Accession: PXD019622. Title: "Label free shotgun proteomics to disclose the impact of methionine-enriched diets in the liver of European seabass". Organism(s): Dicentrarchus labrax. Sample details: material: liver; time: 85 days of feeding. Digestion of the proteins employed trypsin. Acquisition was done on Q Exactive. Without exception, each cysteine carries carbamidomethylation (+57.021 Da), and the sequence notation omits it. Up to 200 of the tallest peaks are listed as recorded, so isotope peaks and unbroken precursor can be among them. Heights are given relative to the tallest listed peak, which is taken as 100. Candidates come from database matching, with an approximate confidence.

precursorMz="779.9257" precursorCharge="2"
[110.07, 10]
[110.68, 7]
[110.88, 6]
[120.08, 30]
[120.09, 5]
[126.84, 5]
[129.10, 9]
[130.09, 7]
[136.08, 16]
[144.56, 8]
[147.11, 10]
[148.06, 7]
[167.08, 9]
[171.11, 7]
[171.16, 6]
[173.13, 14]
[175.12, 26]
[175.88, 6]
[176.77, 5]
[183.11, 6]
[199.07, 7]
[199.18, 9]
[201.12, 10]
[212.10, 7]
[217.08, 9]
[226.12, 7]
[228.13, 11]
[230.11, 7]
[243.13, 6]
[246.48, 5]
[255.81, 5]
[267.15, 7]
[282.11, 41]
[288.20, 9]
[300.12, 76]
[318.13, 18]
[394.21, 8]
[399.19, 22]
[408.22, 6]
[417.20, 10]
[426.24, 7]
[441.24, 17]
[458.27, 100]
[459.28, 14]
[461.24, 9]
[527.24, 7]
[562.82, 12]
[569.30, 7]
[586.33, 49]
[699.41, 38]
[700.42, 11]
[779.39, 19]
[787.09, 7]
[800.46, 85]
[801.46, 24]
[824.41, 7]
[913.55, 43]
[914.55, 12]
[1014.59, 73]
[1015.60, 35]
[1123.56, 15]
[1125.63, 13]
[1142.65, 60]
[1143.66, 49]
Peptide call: DTTVQTLTLQPSVR (confidence 99%)
PTMs: none
Elemental formula: C66H115N19O24
Calculated mass: 1557.8362 Da
Share of listed intensity explained: 74%
Bond coverage: 10 of 13
Protein's organism: Dicentrarchus labrax
Observed mass: 1557.837 Da
Residues whose order the peaks leave open: D1-T2, P11-V13
Annotated peaks: 458.27 = y4+, 800.46 = y7+, 300.12 = b3-H2O+, 1014.59 = y9+, 1142.65 = y10+, 586.33 = y5+, 1143.66 = y10+ isotope, 913.55 = y8+, 699.41 = y6+, 1015.60 = y9+ isotope, 175.12 = y1+, 801.46 = y7+ isotope, 399.19 = b4-H2O+, 318.13 = b3+, 441.24 = y4-NH3+, 173.13 = int TV-CO, 459.28 = y4+ isotope, 1125.63 = y10-NH3+, 914.55 = y8+ isotope, 562.82 = y10-H2O++, 228.13 = int VQ, 700.42 = y6+ isotope, 417.20 = b4+, 201.12 = int TV, 217.08 = b2+, 569.30 = y5-NH3+, 426.24 = int LQPS, 230.11 = int QT, 199.07 = b2-H2O+, 226.12 = int QP, 212.10 = int QT-H2O, 527.24 = b5-H2O+, 183.11 = int TV-H2O